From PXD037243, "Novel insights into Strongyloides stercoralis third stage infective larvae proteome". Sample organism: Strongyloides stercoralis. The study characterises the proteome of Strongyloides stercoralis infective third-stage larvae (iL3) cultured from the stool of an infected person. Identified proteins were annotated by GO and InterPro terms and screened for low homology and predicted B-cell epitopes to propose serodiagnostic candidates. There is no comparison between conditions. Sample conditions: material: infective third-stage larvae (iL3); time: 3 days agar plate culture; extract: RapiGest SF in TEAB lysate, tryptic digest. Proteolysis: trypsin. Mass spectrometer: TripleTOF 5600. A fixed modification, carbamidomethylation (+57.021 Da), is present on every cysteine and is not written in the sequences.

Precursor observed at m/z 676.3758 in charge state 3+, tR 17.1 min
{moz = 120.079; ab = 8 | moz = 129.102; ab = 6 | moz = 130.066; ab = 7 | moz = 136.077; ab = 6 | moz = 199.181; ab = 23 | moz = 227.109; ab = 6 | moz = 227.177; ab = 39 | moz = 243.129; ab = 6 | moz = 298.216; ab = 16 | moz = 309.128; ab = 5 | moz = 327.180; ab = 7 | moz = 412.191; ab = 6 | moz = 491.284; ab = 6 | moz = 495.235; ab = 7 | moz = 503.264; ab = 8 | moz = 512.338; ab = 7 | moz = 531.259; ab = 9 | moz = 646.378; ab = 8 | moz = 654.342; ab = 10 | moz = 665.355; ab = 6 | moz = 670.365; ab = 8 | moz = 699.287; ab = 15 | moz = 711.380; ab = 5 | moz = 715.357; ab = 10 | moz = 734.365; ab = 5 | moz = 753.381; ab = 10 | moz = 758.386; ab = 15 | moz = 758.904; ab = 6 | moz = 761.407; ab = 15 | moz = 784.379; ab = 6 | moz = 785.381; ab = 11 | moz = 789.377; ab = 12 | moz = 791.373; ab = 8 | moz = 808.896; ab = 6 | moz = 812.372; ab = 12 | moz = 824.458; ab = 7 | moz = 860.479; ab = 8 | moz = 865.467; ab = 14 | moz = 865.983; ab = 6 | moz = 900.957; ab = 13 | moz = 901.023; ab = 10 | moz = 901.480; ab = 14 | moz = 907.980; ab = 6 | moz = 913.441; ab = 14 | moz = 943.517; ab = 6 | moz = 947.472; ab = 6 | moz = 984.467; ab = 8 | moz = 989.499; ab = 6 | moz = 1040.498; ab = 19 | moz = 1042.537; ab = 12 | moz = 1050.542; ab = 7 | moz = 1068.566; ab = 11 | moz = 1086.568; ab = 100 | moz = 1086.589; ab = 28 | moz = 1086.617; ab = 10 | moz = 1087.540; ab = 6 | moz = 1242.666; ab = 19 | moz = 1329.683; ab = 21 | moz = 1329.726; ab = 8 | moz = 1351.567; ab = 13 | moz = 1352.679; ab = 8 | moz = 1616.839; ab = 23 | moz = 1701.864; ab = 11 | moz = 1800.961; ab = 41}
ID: LLAITWSGVPEVDEEIKK
Reliability: 0.99
Other contenders: none
Modified residues: none
Precursor mass error: +3.4 ppm
Explained intensity: 53%
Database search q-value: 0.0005
Precursor neutral mass: 2026.106 Da
Peak annotations:
{moz = 120.079; ab = 8; ion = n/a | moz = 129.102; ab = 6; ion = y(1)-H2O | moz = 130.066; ab = 7; ion = n/a | moz = 136.077; ab = 6; ion = n/a | moz = 199.181; ab = 23; ion = a(2) | moz = 227.109; ab = 6; ion = n/a | moz = 227.177; ab = 39; ion = b(2) | moz = 243.129; ab = 6; ion = n/a | moz = 298.216; ab = 16; ion = b(3) | moz = 309.128; ab = 5; ion = n/a | moz = 327.180; ab = 7; ion = n/a | moz = 412.191; ab = 6; ion = n/a | moz = 491.284; ab = 6; ion = n/a | moz = 495.235; ab = 7; ion = n/a | moz = 503.264; ab = 8; ion = n/a | moz = 512.338; ab = 7; ion = b(5) | moz = 531.259; ab = 9; ion = n/a | moz = 646.378; ab = 8; ion = y(5) | moz = 654.342; ab = 10; ion = n/a | moz = 665.355; ab = 6; ion = y(12)++ | moz = 670.365; ab = 8; ion = prec-H2O+++ | moz = 699.287; ab = 15; ion = int. PEVDEE | moz = 711.380; ab = 5; ion = n/a | moz = 715.357; ab = 10; ion = n/a | moz = 734.365; ab = 5; ion = n/a | moz = 753.381; ab = 10; ion = n/a | moz = 758.386; ab = 15; ion = y(13)++ | moz = 758.904; ab = 6; ion = n/a | moz = 761.407; ab = 15; ion = y(6) | moz = 784.379; ab = 6; ion = n/a | moz = 785.381; ab = 11; ion = n/a | moz = 789.377; ab = 12; ion = n/a | moz = 791.373; ab = 8; ion = n/a | moz = 808.896; ab = 6; ion = y(14)++ | moz = 812.372; ab = 12; ion = n/a | moz = 824.458; ab = 7; ion = b(8)-H2O | moz = 860.479; ab = 8; ion = y(7) | moz = 865.467; ab = 14; ion = y(15)++ | moz = 865.983; ab = 6; ion = n/a | moz = 900.957; ab = 13; ion = y(16)++ | moz = 901.023; ab = 10; ion = n/a | moz = 901.480; ab = 14; ion = n/a | moz = 907.980; ab = 6; ion = n/a | moz = 913.441; ab = 14; ion = n/a | moz = 943.517; ab = 6; ion = n/a | moz = 947.472; ab = 6; ion = n/a | moz = 984.467; ab = 8; ion = n/a | moz = 989.499; ab = 6; ion = y(8) | moz = 1040.498; ab = 19; ion = n/a | moz = 1042.537; ab = 12; ion = n/a | moz = 1050.542; ab = 7; ion = n/a | moz = 1068.566; ab = 11; ion = y(9)-H2O | moz = 1086.568; ab = 100; ion = y(9) | moz = 1086.589; ab = 28; ion = n/a | moz = 1086.617; ab = 10; ion = n/a | moz = 1087.540; ab = 6; ion = n/a | moz = 1242.666; ab = 19; ion = y(11) | moz = 1329.683; ab = 21; ion = y(12) | moz = 1329.726; ab = 8; ion = n/a | moz = 1351.567; ab = 13; ion = n/a | moz = 1352.679; ab = 8; ion = n/a | moz = 1616.839; ab = 23; ion = y(14) | moz = 1701.864; ab = 11; ion = n/a | moz = 1800.961; ab = 41; ion = y(16)}